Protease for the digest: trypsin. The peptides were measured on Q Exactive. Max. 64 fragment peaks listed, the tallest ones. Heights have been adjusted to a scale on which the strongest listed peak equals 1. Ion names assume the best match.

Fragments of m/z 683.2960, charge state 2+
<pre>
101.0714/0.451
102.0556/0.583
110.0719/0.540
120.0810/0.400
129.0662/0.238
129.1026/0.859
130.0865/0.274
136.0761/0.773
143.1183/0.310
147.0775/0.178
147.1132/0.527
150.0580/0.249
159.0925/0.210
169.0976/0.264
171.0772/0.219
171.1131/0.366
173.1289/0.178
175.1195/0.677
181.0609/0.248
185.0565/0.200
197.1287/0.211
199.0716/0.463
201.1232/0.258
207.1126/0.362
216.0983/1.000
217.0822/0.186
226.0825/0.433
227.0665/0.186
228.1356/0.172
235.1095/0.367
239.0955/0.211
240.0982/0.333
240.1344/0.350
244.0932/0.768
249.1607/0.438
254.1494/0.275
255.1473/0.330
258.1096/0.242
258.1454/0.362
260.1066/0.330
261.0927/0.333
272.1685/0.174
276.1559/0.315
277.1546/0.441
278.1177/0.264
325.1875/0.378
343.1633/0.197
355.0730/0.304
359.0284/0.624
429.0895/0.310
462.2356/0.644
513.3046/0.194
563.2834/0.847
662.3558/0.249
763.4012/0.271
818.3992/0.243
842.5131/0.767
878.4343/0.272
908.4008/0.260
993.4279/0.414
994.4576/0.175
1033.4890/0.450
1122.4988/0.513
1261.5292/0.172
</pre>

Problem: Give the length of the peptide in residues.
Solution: It has 11 residues.

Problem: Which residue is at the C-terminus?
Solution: It is lysine (K).

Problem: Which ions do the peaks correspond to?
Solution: 147.1132 (y1 +K); 276.1559 (y2 +E); 462.2356 (y3 +W); 563.2834 (y4 +T); 662.3558 (y5 +V); 763.4012 (y6 +T); 878.4343 (y7 +D); 1122.4988 (y9 +ED); 244.0932 (b2 +NE); 129.1026 (y1-H2O); 130.0865 (y1-NH3); 258.1454 (y2-H2O); 226.0825 (b2-H2O); 227.0665 (b2-NH3); 216.0983 (a2); 102.0556 (imm(E)); 159.0925 (imm(W))

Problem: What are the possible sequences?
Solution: NEEDDTVTWEK
Probability: 99%
Could also be: -

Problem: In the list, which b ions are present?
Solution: b2.

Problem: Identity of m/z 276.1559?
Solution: The peak at m/z 276.1559 is assigned to y2, which represents the last 2 residues (EK), charge 1+.

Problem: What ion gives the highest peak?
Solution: The peak at m/z 216.0983 is a2: the first 2 residues (NE), charge 1+, minus CO.